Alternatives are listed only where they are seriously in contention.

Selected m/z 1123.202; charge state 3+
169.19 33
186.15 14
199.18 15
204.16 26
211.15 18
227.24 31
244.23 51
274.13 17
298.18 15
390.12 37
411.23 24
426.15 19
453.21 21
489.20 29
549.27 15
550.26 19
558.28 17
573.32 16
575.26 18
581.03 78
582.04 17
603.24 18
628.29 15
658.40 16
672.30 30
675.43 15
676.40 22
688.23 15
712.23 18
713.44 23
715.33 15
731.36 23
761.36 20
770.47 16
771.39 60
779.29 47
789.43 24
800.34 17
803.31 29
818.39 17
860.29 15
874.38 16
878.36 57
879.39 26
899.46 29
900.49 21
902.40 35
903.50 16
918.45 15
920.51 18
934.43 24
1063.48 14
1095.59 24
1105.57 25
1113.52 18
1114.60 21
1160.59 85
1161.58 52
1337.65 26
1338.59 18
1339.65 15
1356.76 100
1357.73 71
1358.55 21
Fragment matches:
b4^2 227.24
y2 244.23
b8^2 390.12
b4 453.21
b5 550.26
y5 558.28
y10^2 581.03
y6 672.30
b8-H2O 761.36
y7 771.39
b8 779.29
b9-H2O 860.29
b9 878.36
b9 iso1 879.39
y16^2 902.40
y8 934.43
y9 1063.48
b21-H2O^2 1095.59
y10 1160.59
y10 iso1 1161.58
b13 1337.65
b13 iso1 1338.59
y12 1356.76
y12 iso1 1357.73
Candidates, best first:
#1 YSSDPTGAVTEDNIDDAFLPVPEYVNQSVPK, 90%
Modifications: none
Formula: C149H223N35O54
Theoretical neutral mass: 3366.5780 Da
Matched intensity: 55%
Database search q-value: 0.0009
Neutral mass: 3366.584 Da

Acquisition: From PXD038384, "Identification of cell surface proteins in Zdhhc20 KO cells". This one is from Mus musculus. Conditions of this sample: material: pancreatic cancer cells; genotype: wild type (parental); extract: cell surface biotinylation enrichment. The protease here was trypsin. Setup: Orbitrap Fusion Lumos, HCD. Fragment tolerance: 0.5 m/z.